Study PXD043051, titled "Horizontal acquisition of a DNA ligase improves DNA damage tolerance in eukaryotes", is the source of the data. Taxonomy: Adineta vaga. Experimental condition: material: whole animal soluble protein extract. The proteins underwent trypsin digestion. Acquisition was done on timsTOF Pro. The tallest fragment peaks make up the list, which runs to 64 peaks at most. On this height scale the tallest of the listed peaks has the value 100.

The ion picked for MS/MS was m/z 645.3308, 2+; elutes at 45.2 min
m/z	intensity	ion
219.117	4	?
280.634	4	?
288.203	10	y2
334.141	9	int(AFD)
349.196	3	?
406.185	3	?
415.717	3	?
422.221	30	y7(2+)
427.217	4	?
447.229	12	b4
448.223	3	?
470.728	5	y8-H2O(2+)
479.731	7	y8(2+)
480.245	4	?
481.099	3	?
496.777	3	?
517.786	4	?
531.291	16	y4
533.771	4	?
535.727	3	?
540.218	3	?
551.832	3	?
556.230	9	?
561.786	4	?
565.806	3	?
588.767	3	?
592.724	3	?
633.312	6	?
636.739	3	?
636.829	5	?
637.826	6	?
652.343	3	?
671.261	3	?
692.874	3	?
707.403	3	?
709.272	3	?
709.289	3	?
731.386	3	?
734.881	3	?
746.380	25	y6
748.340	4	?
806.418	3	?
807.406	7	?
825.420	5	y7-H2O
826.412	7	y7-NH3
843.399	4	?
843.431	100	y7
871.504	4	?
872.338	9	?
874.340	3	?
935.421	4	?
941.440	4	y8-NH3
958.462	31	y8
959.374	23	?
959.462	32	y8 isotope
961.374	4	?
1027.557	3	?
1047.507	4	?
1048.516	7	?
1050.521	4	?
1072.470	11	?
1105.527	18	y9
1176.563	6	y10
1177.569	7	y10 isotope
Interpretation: IAFDPTNQDIR
Chance of being right: 99%
Modifications: none | Error: +4.6 ppm | Bonds covered: 7 of 10 | Measured neutral mass: 1288.647 Da | Order taken from the database: T6-N7, Q8-D9, I10-R11